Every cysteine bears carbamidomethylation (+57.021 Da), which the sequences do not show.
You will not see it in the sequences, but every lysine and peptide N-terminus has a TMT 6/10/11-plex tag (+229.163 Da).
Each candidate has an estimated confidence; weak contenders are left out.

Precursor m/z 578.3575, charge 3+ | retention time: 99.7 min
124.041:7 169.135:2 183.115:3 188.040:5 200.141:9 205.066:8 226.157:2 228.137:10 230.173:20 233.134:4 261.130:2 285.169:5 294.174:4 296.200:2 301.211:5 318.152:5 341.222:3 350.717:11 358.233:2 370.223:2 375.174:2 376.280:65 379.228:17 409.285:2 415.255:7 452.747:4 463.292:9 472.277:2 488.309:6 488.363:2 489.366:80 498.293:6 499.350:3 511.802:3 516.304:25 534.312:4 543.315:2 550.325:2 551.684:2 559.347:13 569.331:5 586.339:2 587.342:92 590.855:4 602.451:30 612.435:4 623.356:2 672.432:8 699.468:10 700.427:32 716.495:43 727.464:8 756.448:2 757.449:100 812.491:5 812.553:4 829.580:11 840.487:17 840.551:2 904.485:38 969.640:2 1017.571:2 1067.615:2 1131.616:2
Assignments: 376.28 -> y1; 489.37 -> y2; 602.45 -> y3; 716.50 -> y4; 829.58 -> y5; 301.21 -> b1; 358.23 -> b2; 415.26 -> b3; 516.30 -> b4; 587.34 -> b5; 700.43 -> b6; 757.45 -> b7; 904.49 -> b8; 1017.57 -> b9; 1131.62 -> b10; 699.47 -> y4-NH3; 812.55 -> y5-NH3; 969.64 -> y7-CH4SO; 498.29 -> b4-H2O; 569.33 -> b5-H2O; 840.49 -> b8-CH4SO; 1067.62 -> b10-CH4SO; 488.31 -> a4; 559.35 -> a5; 672.43 -> a6; 200.14 -> internal-IN-CO; 205.07 -> internal-GM(+15.99); 228.14 -> internal-IN; 233.13 -> internal-M(+15.99)I-CO; 261.13 -> internal-M(+15.99)I; 318.15 -> internal-LGM(+15.99); 341.22 -> internal-INL; 375.17 -> internal-M(+15.99)IN; 230.17 -> whole tag
Interpretation: AGGTALGM(+15.99)INLLK (confidence 0.99)
Formula: C71[13C]8H139N17[15N]2O21S; Calculated mass: 1732.0323 Da; Precursor error: +10.6 ppm; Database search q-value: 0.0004; From protein: Purine operon repressor, PurR (Dhaf_0089, B8FY53); Position in protein: 209-221; Taxon: Desulfitobacterium hafniense; Neutral mass: 1732.051 Da; Residues whose order the peaks leave open: none

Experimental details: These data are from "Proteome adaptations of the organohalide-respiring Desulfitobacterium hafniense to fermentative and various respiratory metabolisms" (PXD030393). Organism of origin: Desulfitobacterium hafniense DCB-2. The protease used was trypsin. Acquired on Orbitrap Fusion Lumos with HCD.